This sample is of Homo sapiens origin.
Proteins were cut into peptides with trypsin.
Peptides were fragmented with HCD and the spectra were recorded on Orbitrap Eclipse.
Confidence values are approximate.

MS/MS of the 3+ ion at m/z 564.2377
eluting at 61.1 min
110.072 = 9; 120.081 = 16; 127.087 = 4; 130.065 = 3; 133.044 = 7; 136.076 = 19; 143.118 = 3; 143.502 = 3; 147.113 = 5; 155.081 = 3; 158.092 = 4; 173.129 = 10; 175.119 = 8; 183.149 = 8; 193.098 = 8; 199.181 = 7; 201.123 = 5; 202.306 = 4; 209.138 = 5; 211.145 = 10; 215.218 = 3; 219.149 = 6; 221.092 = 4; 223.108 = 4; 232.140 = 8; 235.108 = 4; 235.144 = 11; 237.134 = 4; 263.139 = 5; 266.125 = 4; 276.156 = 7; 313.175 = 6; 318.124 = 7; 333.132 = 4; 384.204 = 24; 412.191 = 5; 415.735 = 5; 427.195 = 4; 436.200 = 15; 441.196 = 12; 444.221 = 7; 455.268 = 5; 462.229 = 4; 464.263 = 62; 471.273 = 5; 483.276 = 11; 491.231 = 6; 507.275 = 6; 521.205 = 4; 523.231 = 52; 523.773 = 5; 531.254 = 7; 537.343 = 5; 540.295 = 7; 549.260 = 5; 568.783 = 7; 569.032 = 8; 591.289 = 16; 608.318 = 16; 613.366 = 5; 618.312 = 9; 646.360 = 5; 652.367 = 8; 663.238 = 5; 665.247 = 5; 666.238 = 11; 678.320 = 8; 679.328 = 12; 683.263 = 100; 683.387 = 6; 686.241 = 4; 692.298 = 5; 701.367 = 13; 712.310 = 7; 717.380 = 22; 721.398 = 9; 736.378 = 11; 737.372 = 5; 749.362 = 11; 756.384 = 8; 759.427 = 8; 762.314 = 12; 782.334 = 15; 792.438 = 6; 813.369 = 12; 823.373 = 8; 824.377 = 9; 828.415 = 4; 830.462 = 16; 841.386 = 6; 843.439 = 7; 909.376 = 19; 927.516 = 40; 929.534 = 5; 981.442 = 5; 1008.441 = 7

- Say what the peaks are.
  683.263 → y5
523.231 → y4
384.204 → b3
909.376 → b7
120.081 → immonium F
436.200 → y3
782.334 → y6
762.314 → b6
483.276 → b4
666.238 → y5-NH3
110.072 → immonium H
175.119 → y1
133.044 → immonium C(cam)
540.295 → b5
1008.441 → b8
318.124 → y2-NH3
219.149 → a2
665.247 → y5-H2O
333.132 → y5-H2O(2+)
158.092 → y1-NH3

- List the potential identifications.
  VFHVGC[+119.0041]FVC[+57.0215]STC[+57.0215]R, 0.90

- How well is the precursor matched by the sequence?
  Theoretical m/z 564.2367; mass error +1.7 ppm.

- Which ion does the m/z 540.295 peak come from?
  m/z 540.295 is b5: the first 5 residues (VFHVG), charge 1+.